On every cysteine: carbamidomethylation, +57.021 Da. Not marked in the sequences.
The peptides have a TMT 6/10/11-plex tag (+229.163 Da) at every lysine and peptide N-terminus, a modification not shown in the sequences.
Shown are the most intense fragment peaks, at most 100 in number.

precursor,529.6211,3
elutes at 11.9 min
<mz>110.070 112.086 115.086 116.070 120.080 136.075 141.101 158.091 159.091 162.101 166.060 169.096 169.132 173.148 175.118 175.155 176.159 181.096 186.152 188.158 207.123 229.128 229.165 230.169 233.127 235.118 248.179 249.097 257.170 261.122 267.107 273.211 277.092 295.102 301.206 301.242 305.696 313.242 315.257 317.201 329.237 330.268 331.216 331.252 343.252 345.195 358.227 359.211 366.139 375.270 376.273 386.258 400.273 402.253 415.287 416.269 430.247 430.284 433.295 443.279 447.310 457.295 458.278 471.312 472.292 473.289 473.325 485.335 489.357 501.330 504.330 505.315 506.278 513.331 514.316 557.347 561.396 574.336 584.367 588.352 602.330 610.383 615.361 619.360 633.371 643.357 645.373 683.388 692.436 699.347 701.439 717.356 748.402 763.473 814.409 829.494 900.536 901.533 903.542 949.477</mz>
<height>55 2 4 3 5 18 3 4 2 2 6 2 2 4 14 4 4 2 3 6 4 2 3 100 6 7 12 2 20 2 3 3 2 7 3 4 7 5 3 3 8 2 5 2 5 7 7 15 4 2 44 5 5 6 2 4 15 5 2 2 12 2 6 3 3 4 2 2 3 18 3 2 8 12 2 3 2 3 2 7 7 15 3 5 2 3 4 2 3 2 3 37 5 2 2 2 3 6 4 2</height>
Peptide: VSGEDPYPHK
Posterior probability: 99%
Mods: only the fixed ones
Elemental formula: C66[13C]8H113N15[15N]2O21
Theoretical neutral mass: 1585.8506 Da
Precursor mass error: -5.7 ppm
Neutral mass: 1585.841 Da
Fragment matches: 110.070 is Imm-H, 136.075 is Imm-Y, 230.169 is cleaved tag, 257.170 is y2++, 301.242 is a1, 305.696 is y3++, 329.237 is b1, 376.273 is y1, 416.269 is b2, 473.289 is b3, 513.331 is y2, 574.336 is a4, 602.330 is b4, 610.383 is y3, 699.347 is b5-H2O, 717.356 is b5, 814.409 is b6

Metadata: Enzyme used for proteolysis: trypsin. Frag. method: HCD.